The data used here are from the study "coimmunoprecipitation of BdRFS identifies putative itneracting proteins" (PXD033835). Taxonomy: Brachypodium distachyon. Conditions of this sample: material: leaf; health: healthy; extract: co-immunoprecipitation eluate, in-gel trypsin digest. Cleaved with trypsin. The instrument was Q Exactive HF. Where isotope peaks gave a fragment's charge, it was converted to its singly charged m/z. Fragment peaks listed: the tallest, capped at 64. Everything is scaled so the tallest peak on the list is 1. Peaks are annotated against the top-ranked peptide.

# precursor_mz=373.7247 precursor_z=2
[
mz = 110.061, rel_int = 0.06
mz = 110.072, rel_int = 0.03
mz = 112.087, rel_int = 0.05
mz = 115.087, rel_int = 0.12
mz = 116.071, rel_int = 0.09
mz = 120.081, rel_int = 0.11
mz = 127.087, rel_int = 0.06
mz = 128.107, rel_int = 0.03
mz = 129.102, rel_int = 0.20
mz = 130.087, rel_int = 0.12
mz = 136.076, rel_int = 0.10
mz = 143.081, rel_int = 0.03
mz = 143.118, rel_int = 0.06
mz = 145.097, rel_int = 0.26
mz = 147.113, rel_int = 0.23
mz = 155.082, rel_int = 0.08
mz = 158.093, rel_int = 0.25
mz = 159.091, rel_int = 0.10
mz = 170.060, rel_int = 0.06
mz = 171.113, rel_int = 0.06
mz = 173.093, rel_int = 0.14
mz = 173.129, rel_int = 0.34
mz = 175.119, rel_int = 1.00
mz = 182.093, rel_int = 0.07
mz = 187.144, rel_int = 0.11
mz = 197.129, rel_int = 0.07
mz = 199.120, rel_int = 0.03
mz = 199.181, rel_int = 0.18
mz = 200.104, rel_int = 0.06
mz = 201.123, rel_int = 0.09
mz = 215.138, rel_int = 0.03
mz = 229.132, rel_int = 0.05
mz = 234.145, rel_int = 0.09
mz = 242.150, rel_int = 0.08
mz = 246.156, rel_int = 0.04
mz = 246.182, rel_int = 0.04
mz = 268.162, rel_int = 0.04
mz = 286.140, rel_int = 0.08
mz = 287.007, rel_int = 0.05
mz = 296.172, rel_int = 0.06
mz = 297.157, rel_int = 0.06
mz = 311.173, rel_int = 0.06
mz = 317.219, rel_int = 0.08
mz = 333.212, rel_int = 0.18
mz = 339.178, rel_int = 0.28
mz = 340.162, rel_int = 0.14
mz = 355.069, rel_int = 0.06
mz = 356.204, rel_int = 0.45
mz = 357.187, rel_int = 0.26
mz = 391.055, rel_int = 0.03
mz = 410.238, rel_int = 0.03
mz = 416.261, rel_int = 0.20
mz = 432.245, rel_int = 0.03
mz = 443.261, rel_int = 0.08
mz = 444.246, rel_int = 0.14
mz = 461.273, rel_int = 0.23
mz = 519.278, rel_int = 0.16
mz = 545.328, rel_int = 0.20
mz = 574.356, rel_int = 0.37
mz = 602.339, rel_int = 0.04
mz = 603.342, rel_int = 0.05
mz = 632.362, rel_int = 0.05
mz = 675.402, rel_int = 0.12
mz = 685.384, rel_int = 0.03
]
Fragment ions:
* 147.113 = y1
* 246.182 = y2
* 333.212 = y3
* 461.273 = y4
* 574.356 = y5
* 675.402 = y6
* 173.093 = b2
* 129.102 = y1-H2O
* 130.087 = y1-NH3
* 443.261 = y4-H2O
* 444.246 = y4-NH3
* 155.082 = b2-H2O
* 145.097 = a2
Peptide matches:
#1 ATIQSVK (very high)
Modifications: none
Intensity explained: 27%
Observed mass: 745.435 Da
Peptide ends: one end was not made by the enzyme
Order taken from the database: none